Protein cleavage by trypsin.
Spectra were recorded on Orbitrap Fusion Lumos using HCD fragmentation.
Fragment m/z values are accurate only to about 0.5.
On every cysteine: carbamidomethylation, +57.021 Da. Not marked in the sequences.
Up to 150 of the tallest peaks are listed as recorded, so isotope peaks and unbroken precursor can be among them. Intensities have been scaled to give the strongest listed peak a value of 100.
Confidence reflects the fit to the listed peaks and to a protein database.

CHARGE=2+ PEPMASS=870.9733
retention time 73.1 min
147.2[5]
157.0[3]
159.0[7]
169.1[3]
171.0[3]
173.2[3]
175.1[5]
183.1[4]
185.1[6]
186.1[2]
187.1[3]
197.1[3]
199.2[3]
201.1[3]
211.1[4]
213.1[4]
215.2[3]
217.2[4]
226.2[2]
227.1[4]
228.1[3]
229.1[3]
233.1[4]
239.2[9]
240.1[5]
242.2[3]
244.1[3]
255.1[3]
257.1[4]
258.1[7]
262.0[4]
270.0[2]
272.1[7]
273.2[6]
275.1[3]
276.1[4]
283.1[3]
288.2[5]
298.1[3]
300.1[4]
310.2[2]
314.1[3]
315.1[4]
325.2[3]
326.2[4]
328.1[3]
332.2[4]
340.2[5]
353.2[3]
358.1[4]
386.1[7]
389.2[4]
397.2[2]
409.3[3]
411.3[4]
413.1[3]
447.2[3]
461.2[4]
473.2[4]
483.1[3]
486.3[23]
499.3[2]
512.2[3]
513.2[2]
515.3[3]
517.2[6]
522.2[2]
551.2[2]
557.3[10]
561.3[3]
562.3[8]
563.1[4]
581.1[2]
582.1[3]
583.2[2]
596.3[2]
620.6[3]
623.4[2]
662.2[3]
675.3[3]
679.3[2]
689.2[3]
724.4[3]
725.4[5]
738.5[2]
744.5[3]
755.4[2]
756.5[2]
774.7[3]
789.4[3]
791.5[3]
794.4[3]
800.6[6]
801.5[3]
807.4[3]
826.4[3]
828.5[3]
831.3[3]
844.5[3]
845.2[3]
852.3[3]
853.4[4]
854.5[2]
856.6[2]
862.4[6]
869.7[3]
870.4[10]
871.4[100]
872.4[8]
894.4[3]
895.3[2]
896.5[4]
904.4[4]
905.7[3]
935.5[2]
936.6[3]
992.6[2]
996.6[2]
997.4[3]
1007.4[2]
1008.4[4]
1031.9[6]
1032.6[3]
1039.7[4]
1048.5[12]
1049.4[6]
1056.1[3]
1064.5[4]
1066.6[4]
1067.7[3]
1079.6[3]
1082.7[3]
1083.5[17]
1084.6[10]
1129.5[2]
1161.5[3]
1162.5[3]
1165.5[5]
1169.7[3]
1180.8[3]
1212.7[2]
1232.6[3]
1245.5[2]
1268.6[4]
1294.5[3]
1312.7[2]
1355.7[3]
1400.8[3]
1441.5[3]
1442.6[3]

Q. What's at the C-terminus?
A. Lysine, symbol K.

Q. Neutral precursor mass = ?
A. 1739.932 Da; that is (m/z − 1.00728) times 2.

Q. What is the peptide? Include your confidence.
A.
1) [Formyl]-IPFSGKPDPVITWQK 90%

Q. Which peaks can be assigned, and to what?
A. {"1083.5": "y9+", "1048.5": "b10-H2O+", "1084.6": "y9+ isotope", "239.2": "b2+", "562.3": "y4+", "386.1": "b3+", "258.1": "y2-NH3+", "159.0": "imm W", "147.2": "y1+", "461.2": "y3+", "1268.6": "y11+", "358.1": "a3+", "1066.6": "b10+", "563.1": "y4+ isotope", "211.1": "a2+", "473.2": "b4+", "512.2": "b5-H2O+", "675.3": "y5+", "1161.5": "b11-H2O+", "1355.7": "y12+", "275.1": "y2+", "1067.7": "b10+ isotope", "755.4": "b7+"}

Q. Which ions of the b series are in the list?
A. b2, b3, b4, b7 and b10.

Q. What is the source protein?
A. Titin (TTN, Q8WZ42), residues 31976 to 31990.

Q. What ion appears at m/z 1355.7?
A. The peak at m/z 1355.7 is assigned to y12+, which represents the last 12 residues (SGKPDPVITWQK), charge 1+.